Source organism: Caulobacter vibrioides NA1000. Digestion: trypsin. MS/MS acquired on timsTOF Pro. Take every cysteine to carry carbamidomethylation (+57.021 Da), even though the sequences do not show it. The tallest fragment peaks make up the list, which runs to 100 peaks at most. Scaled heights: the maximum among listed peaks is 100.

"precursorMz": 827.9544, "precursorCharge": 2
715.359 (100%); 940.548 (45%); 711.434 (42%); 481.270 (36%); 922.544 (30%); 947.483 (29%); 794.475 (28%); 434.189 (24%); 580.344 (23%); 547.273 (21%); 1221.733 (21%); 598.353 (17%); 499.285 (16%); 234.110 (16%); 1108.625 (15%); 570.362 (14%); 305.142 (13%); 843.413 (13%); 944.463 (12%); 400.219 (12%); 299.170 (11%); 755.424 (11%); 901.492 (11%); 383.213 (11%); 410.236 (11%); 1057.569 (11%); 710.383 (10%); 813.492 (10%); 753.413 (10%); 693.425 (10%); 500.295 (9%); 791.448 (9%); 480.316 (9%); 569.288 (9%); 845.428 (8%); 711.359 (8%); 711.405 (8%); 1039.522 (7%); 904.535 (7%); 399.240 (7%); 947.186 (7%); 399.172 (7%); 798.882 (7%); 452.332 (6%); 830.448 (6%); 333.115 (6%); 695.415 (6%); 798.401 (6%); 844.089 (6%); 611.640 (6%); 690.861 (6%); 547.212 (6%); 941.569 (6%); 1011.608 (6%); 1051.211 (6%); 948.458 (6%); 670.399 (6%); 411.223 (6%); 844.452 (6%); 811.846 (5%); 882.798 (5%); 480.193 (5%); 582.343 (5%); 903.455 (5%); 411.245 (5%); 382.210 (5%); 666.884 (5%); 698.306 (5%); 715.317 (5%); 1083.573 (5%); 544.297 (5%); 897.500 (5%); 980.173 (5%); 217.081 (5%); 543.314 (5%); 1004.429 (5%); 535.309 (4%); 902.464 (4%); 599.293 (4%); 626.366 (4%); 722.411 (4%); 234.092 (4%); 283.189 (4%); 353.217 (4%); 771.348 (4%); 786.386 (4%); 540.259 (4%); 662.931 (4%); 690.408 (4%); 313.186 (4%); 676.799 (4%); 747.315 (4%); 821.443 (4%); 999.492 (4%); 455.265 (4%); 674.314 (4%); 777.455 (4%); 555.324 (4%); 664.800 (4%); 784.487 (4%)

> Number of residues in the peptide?
Residues: 17.

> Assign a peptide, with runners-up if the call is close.
VGAAVTVLTQPAIEASQ, 0.98

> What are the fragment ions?
y(2) 234.110
y(3) 305.142
y(4) 434.189
y(5) 547.273
y(7) 715.359
y(8) 843.413
y(9) 944.463
y(10) 1057.569
b(4) 299.170
b(6) 499.285
b(7) 598.353
b(8) 711.434
b(10) 940.548
b(12) 1108.625
b(13) 1221.733
y(2)-NH3 217.081
y(10)-H2O 1039.522
b(6)-H2O 481.270
b(7)-H2O 580.344
b(8)-H2O 693.425
b(9)-H2O 794.475
b(10)-H2O 922.544
a(7) 570.362
int. QPAI 410.236
int. PAIE 411.223
int. PAIEAS 569.288